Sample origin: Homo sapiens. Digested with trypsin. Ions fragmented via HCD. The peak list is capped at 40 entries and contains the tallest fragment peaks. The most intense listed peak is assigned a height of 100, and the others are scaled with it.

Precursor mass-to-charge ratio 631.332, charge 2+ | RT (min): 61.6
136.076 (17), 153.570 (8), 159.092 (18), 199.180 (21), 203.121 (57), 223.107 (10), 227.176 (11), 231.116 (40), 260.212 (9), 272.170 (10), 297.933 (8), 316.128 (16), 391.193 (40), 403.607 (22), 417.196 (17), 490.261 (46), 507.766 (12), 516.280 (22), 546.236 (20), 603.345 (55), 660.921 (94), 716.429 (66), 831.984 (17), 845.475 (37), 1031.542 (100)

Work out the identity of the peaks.
y3 +SER: 391.193
y4 +V: 490.261
y5 +L: 603.345
y6 +I: 716.429
y7 +E: 845.475
y8 +W: 1031.542
y8 2+: 516.280
b2 +MV: 231.116
b3 +W: 417.196
b4 +E: 546.236
y8-NH3 2+: 507.766
a2: 203.121
int. IL-CO: 199.180
int. IL: 227.176
int. WE: 316.128
W immonium: 159.092

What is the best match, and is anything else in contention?
MVWEILVSER (confidence 0.99)

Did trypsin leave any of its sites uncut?
Count: 0.

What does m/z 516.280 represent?
Peak m/z 516.280 -> y8 2+: the last 8 residues (WEILVSER), charge 2+.